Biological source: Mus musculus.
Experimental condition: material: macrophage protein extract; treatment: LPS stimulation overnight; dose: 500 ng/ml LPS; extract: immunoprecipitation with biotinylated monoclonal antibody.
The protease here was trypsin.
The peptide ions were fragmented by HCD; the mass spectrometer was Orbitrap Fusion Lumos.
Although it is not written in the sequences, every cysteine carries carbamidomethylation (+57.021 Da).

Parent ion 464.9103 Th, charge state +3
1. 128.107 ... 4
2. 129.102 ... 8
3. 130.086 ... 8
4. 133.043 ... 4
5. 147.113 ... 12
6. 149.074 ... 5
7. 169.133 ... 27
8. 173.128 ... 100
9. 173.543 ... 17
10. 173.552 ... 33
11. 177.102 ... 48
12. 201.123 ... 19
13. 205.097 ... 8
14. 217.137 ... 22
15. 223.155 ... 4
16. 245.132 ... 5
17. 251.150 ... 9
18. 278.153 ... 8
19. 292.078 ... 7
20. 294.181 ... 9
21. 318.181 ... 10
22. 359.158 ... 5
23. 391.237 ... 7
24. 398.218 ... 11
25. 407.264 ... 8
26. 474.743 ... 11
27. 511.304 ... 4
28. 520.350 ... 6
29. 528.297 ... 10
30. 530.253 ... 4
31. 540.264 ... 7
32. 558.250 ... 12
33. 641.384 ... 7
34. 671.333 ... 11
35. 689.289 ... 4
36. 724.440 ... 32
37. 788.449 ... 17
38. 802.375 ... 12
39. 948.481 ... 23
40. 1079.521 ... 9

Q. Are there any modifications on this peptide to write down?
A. No, nothing to report.

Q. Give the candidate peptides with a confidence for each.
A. SLLMCFLHIMK
Assignment confidence: almost certain
Other possibilities: n/a

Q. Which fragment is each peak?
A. y1-H2O+ at 129.102 | y1-NH3+ at 130.086 | imm C(cam) at 133.043 | y1+ at 147.113 | a2+ at 173.128 | b2+ at 201.123 | int(LM-CO) at 217.137 | int(LH-CO) at 223.155 | int(LM) at 245.132 | int(LH) at 251.150 | y2+ at 278.153 | int(MC) at 292.078 | y3+ at 391.237 | int(FLH) at 398.218 | y7++ at 474.743 | int(FLHI) at 511.304 | y4+ at 528.297 | y8++ at 540.264 | int(CFLH) at 558.250 | y5+ at 641.384 | y6+ at 788.449 | y7+ at 948.481 | y8+ at 1079.521